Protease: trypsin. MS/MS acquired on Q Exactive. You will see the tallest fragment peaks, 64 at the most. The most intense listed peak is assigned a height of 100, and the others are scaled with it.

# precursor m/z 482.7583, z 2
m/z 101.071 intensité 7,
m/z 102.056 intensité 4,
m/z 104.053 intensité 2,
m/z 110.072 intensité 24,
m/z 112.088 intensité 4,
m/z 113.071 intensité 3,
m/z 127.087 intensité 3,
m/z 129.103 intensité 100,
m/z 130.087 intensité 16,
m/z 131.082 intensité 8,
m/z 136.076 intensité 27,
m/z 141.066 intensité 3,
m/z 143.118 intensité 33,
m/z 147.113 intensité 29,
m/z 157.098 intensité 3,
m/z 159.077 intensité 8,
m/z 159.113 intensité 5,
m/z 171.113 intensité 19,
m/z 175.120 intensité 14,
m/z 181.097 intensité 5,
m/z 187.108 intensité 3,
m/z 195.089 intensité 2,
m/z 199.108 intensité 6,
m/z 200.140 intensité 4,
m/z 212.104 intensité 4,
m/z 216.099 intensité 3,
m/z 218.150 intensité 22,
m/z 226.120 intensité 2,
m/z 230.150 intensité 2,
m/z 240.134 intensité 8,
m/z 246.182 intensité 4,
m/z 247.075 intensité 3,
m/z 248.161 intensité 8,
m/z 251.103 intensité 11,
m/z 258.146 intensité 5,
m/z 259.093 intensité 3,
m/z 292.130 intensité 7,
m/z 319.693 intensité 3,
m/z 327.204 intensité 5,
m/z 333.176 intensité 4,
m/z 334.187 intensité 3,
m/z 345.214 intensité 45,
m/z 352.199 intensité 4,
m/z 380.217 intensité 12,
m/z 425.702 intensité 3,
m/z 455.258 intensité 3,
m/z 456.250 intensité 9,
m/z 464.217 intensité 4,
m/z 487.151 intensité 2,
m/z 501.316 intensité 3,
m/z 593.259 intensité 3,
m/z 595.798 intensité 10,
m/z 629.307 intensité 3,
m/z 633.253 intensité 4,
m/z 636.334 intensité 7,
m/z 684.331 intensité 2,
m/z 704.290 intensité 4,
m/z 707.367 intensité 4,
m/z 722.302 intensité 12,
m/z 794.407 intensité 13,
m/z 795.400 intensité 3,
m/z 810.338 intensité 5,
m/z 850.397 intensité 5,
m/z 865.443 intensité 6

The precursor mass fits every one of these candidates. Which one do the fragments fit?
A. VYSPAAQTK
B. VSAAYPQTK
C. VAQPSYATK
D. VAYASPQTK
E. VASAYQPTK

Choice E, VASAYQPTK. Matching the b and y ions to the spectrum gives 3 for A, 7 for B, 5 for C, 5 for D and 9 for E.

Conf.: high
What each peak is: y1 at 147.113, y2 at 248.161, y3 at 345.214, y5 at 636.334, y6 at 707.367, y7 at 794.407, y8 at 865.443, b2 at 171.113, b3 at 258.146, y1-H2O at 129.103, y1-NH3 at 130.087, y3-H2O at 327.204, y4-H2O at 455.258, y4-NH3 at 456.250, b3-H2O at 240.134, a2 at 143.118, a3 at 230.150, imm(Q) at 101.071, imm(Y) at 136.076